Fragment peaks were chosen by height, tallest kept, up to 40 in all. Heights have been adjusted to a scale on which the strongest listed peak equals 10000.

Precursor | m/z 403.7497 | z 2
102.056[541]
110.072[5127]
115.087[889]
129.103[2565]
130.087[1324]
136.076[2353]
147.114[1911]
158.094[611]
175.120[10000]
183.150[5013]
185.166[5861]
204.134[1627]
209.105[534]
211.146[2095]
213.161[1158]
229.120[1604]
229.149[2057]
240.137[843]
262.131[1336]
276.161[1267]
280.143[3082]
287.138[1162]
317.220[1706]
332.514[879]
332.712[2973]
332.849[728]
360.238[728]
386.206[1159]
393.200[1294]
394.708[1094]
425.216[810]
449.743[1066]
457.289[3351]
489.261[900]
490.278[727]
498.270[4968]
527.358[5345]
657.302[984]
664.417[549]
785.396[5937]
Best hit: AAHPLIGK (0.99)
Theoretical neutral mass: 805.4810 Da
Precursor error: +4.7 ppm
Bonds covered: 5 of 7
From protein: DNA polymerase I (polA, A0A8S0WPX1)
Protein's organism: Acididesulfobacillus acetoxydans
Stretches of unproven order: P4-L5
What each peak is:
110.072,imm H
115.087,a_2
129.103,y_1-H2O
130.087,y_1-NH3
147.114,y_1
204.134,y_2
262.131,b_3-H2O
280.143,b_3
317.220,y_3
332.712,y_6 2+
490.278,b_5
527.358,y_5
664.417,y_6

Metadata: Biological source: Acididesulfobacillus acetoxydans. Sample details: strain: DSM 29876; material: cells; medium: anoxic basal medium with glycerol and yeast extract; time: mid-exponential phase; treatment: nitrate as electron acceptor (20 mM nitrate). The digest was prepared with trypsin. Fragmentation: HCD; instrument: Orbitrap Exploris 480.